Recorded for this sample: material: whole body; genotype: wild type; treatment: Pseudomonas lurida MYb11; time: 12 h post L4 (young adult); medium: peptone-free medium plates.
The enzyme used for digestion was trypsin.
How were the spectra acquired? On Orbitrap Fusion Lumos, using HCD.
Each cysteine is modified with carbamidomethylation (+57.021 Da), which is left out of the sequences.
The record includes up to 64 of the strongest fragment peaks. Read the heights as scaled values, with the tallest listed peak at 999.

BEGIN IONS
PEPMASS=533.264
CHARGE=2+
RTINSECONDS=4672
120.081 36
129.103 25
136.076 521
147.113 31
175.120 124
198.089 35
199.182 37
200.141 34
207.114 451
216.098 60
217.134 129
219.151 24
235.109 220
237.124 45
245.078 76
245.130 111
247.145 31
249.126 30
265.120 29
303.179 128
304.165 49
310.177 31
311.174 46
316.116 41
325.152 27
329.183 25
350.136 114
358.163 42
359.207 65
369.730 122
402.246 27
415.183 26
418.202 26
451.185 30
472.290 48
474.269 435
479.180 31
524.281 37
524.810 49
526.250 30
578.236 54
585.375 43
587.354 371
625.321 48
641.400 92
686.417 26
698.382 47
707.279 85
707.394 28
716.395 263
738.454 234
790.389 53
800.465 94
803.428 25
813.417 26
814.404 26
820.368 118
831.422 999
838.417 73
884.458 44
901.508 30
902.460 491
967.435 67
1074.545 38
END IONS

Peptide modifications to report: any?
None.

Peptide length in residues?
9 residues long.

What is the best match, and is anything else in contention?
YADELGIER
Estimated confidence: 99%

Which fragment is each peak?
136.076 imm. Y; 175.120 y1; 207.114 a2; 235.109 b2; 245.078 int DE; 304.165 y2; 316.116 int ADE; 350.136 b3; 358.163 int DEL; 415.183 int DELG; 451.185 a4; 474.269 y4; 479.180 b4; 587.354 y5; 698.382 y6-H2O; 716.395 y6; 813.417 y7-H2O; 814.404 y7-NH3; 831.422 y7; 884.458 y8-H2O; 902.460 y8

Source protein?
N-acyl-aliphatic-L-amino acid amidohydrolase (C06A6.4, Q5WRS4), residues 35 to 43.